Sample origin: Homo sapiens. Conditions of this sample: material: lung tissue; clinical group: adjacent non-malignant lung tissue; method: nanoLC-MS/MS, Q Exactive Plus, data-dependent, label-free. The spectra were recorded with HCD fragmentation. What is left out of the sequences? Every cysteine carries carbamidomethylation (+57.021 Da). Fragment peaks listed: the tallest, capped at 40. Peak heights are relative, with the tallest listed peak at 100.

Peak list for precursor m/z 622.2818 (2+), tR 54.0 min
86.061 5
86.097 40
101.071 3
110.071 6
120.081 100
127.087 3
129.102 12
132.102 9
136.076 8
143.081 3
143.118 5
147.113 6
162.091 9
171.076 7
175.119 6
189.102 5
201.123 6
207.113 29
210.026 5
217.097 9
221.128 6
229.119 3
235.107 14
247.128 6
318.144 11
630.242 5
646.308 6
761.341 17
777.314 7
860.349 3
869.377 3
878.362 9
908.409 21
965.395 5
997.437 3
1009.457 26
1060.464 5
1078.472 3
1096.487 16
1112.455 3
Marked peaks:
| m/z | ion |
|---|---|
| 86.097 | imm(L/I) |
| 101.071 | imm(Q) |
| 120.081 | imm(F) |
| 132.102 | y_1 |
| 207.113 | a_2 |
| 217.097 | b_2-H2O |
| 229.119 | y_2-H2O |
| 235.107 | b_2 |
| 247.128 | y_2 |
| 318.144 | b_3-H2O |
| 646.308 | y_5 |
| 761.341 | y_6 |
| 869.377 | b_7 |
| 908.409 | y_7 |
| 997.437 | b_8 |
| 1009.457 | y_8 |
| 1078.472 | y_9-H2O |
| 1096.487 | y_9 |
| 1112.455 | b_9 |
Sequence: FSTFDRDQDL
Match confidence: 99%
Lower-ranked matches: -
Modified residues: none; Calculated mass: 1242.5517 Da; Error: -2.1 ppm; Protein: Microfibril-associated glycoprotein 4 (MFAP4, P55083); Residues: 185-194